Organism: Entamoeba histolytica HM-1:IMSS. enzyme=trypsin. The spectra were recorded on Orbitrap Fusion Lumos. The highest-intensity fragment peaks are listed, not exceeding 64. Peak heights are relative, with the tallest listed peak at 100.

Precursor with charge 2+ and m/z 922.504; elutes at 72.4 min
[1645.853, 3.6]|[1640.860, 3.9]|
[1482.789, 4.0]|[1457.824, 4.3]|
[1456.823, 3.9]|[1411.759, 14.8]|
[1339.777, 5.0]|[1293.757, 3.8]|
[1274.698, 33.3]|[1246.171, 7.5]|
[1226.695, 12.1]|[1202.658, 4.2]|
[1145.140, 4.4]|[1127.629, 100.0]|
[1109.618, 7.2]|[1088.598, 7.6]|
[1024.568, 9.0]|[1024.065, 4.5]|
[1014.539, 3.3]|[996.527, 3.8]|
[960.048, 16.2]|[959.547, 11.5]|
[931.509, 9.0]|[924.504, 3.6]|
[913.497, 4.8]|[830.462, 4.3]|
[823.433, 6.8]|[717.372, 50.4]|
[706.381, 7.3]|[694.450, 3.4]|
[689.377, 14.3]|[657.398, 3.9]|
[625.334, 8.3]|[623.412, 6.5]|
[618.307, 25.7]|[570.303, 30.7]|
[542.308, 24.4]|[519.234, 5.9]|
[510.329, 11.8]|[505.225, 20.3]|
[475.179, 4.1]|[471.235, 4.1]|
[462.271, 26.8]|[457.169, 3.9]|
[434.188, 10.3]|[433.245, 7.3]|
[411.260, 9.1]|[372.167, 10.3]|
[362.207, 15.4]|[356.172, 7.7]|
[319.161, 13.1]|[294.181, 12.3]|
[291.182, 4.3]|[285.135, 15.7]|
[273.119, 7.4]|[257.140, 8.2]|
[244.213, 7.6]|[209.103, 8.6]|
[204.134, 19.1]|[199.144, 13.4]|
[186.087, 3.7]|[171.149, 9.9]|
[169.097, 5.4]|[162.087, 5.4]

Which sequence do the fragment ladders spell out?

Neutral precursor mass: 1842.993 Da, from m/z 922.504 at charge 2+.

y ions read from the C-terminal end; the starting point is water plus a proton (19.018):
y2 204.134: +185.116 = a gap that fits G + K (order open)
y3 319.161: +115.027 = D
y4 434.188: +115.027 = D
y5 505.225: +71.037 = A
y6 618.307: +113.082 = L/I
y8 830.462: +212.155 = a gap that fits L/I + V (order open)
y9 931.509: +101.047 = T
y? 1274.698: +343.189 = a stretch of undetermined residues
y? 1411.759: +137.061 = H
y? 1482.789: +71.030 = A
y? 1645.853: +163.064 = Y
From the final y ion to the full peptide (MH+): 198.15 = a gap consistent with V + V

b series read N-terminus first; origin at a proton (1.007):
b2 199.144: +198.137 = a gap consistent with V + V
b3 362.207: +163.063 = Y
b4 433.245: +71.038 = A
b5 570.303: +137.058 = H
b6 717.372: +147.069 = F
b8 913.497: +196.125 = a gap that fits P + V (order open)
b9 1014.539: +101.042 = T
b10 1127.629: +113.090 = L/I
b11 1226.695: +99.066 = V
b12 1339.777: +113.082 = L/I
b? 1640.860: +301.083 = a stretch of undetermined residues
The gap from the last b ion to the whole peptide (MH+, less water) is 185.13, which corresponds to a gap that fits G + K (order open)

Combined: [198.137]YAHF[196.125]TLVLADD[185.116]. These steps give only the mass of each gap. Each L may be isoleucine.

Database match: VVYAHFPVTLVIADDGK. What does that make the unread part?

Gap 198.137 -> VV (198.137)
Gap 196.125 -> PV (196.121)
Gap 185.116 -> GK (185.116)
Calculated mass 1842.988 Da; observed 1842.993 Da.

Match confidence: 0.99
Fragment matches: 171.149 (a2) | 199.144 (b2) | 204.134 (y2) | 209.103 (AH internal) | 257.140 (HF-CO internal) | 285.135 (HF internal) | 319.161 (y3) | 356.172 (AHF internal) | 362.207 (b3) | 372.167 (YAH internal) | 411.260 (PVTL internal) | 433.245 (b4) | 434.188 (y4) | 471.235 (VYAH internal) | 505.225 (y5) | 510.329 (PVTLV internal) | 519.234 (YAHF internal) | 542.308 (a5) | 570.303 (b5) | 618.307 (y6) | 623.412 (PVTLVI internal) | 689.377 (a6) | 706.381 (y13++) | 717.372 (b6) | 823.433 (y15++) | 830.462 (y8) | 913.497 (b8) | 931.509 (y9) | 996.527 (b9-H2O) | 1014.539 (b9) | 1109.618 (b10-H2O) | 1127.629 (b10) | 1226.695 (b11) | 1274.698 (y12) | 1339.777 (b12) | 1411.759 (y13) | 1482.789 (y14) | 1640.860 (b15) | 1645.853 (y15)
Probable second peptide in the scan: SGQSDLQEPIALRPTSETIIYPAFK (3+, m/z 921.15): 273.119 (b3) | 294.181 (y2) | 462.271 (y4) | 475.179 (b5) | 625.334 (y5)